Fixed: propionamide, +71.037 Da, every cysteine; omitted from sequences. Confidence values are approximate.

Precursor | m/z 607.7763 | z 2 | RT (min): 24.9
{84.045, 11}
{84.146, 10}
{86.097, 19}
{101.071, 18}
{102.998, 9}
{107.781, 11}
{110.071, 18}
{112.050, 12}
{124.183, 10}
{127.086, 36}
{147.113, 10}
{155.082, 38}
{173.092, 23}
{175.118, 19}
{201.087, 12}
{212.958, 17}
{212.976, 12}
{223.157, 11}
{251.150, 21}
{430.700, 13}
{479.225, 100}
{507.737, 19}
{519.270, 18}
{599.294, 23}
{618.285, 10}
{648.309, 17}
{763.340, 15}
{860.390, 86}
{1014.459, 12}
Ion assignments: 175.118: y1, 519.270: y4, 648.309: y5, 763.340: y6, 860.390: y7, 430.700: y7^2, 479.225: y8^2, 1014.459: y9, 507.737: y9^2, 201.087: b2, 173.092: a2, 127.086: int GP-CO, 155.082: int GP, 84.045: imm. E-H2O
Proposed sequence: AEGPPDEAVCR
Confidence: secure, 99%
Elemental formula: C49H79N15O19S; Monoisotopic mass: 1213.5397 Da; Explained intensity: 67%; Backbone bonds with an ion: 7 of 10; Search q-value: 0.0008; Source protein: Tubulin-specific chaperone D (TBCD, Q28205); Organism: Bos taurus; Residues whose order the peaks leave open: A1-E2, A8-C10

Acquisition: The specimen is from Bos taurus. Conditions of this sample: strain: German Holstein; material: kidney cortex and medulla; medium: total mixed ration, 15% crude protein. The protease here was trypsin. These spectra were measured on Q Exactive HF.